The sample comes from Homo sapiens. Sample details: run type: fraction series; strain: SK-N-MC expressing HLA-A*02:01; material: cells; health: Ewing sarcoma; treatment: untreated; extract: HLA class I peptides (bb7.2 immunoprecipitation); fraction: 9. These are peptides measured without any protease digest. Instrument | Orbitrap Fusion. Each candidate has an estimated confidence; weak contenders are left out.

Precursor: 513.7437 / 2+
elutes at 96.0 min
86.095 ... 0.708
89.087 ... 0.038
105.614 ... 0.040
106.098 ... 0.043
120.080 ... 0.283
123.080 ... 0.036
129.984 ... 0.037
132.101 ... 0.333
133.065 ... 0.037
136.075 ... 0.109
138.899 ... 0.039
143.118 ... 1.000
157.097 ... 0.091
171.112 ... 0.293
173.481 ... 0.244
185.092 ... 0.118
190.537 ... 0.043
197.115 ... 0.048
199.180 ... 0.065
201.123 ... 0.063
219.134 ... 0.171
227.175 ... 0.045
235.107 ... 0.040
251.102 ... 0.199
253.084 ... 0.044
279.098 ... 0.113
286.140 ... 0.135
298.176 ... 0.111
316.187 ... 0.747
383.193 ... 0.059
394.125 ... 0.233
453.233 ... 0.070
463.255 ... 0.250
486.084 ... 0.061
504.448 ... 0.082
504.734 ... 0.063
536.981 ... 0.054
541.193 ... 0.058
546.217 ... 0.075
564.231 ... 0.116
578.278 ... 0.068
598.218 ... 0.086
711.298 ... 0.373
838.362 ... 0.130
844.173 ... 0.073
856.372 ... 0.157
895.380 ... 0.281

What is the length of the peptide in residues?
A total of 9 residues.

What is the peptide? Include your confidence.
1. GIDYDFPSL (confidence 0.99)

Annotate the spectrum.
ion	m/z
immonium L/I	86.095
immonium F	120.080
y1	132.101
immonium Y	136.075
a2	143.118
internal-PS-CO	157.097
b2	171.112
internal-PS	185.092
y2-H2O	201.123
y2	219.134
internal-DY-CO	251.102
internal-DY	279.098
b3	286.140
y3-H2O	298.176
y3	316.187
internal-DYD	394.125
y4	463.255
precursor-H2O 2+	504.734
internal-DYDF	541.193
b5-H2O	546.217
b5	564.231
y5	578.278
b6	711.298
y7-H2O	838.362
y7	856.372
b8	895.380

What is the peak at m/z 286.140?
m/z 286.140: b3, the first 3 residues (GID), charge 1+.

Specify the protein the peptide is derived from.
MKI67 FHA domain-interacting nucleolar phosphoprotein (NIFK, Q9BYG3), residues 180 to 188.

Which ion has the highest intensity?
You are looking at a2 at m/z 143.118, which corresponds to the first 2 residues (GI), charge 1+, minus CO.

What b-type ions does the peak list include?
b2, b3, b5, b6 and b8.